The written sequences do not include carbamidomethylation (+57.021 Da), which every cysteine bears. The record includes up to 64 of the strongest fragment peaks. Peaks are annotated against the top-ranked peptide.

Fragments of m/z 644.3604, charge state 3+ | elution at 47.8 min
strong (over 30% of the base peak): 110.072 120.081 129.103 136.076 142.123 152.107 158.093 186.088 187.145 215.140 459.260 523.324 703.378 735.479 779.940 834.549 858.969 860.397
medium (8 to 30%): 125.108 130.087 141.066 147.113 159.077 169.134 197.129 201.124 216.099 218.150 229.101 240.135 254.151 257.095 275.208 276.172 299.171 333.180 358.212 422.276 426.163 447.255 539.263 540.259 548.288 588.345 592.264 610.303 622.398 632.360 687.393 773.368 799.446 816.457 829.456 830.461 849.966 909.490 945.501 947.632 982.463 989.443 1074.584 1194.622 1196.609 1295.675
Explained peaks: 110.072: Imm-H; 120.081: Imm-F; 129.103: y1-H2O; 130.087: y1-NH3; 141.066: int(TG-H2O); 147.113: y1; 158.093: int(GQ-CO); 159.077: int(TG); 186.088: int(GQ); 187.145: a2; 197.129: b2-H2O; 201.124: int(VT); 215.140: b2; 216.099: int(GTG); 254.151: b3-H2O; 275.208: y2; 276.172: int(FK); 422.276: y3; 523.324: y4; 540.259: b11-H2O++; 622.398: y5; 687.393: y12++; 735.479: y6; 779.940: y14++; 830.461: y15++; 834.549: y7; 849.966: y16-H2O++; 858.969: y16++; 909.490: y17++; 947.632: y8; 1196.609: b12
Peptide candidates:
- LTGTGQDSSHLVLVTFKK (almost certain)
Chemical formula: C86H143N23O27
Bond coverage: 13 of 17
From protein: WD repeat and coiled-coil-containing protein (WDCP, Q9H6R7)
Residues: 309-326
Protein's organism: Homo sapiens
Precursor neutral mass: 1930.059 Da
Order not shown by the fragments: G5-Q6, D7-H10

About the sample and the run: The biological material was derived from Homo sapiens. The experiment used HCD for fragmentation.